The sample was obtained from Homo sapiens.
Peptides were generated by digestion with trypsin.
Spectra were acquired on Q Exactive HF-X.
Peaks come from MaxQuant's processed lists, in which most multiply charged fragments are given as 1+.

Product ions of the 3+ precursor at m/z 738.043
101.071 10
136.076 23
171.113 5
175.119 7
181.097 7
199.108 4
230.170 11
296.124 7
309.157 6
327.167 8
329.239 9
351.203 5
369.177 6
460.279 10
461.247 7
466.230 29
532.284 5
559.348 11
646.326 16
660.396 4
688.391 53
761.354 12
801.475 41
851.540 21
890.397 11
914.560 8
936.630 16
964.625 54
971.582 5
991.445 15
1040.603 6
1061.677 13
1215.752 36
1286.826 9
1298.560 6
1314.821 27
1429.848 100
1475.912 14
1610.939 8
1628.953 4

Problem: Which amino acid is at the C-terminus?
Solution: R (arginine).

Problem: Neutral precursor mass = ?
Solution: Subtract 1.00728 from the m/z and multiply the result by 3: 2211.107 Da.

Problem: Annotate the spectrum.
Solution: [(175.119, "y1 +R"), (461.247, "y4 +SQA"), (532.284, "y5 +A"), (646.326, "y6 +N"), (761.354, "y7 +D"), (890.397, "y8 +E"), (991.445, "y9 +T"), (1298.560, "y12 +GSY"), (329.239, "b1 +(tmt)-V"), (460.279, "b2 +M"), (559.348, "b3 +V"), (688.391, "b4 +E"), (801.475, "b5 +L"), (914.560, "b6 +L"), (971.582, "b7 +G"), (1040.603, "b8-H2O"), (660.396, "a4"), (101.071, "Q immonium"), (136.076, "Y immonium"), (230.170, "intact tag")]

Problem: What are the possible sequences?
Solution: (tmt)-VMVELLGSYTEDNASQAR
Assignment confidence: 99%
Other candidates: -

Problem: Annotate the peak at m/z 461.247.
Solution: What appears at m/z 461.247 is y4, namely the last 4 residues (SQAR), charge 1+.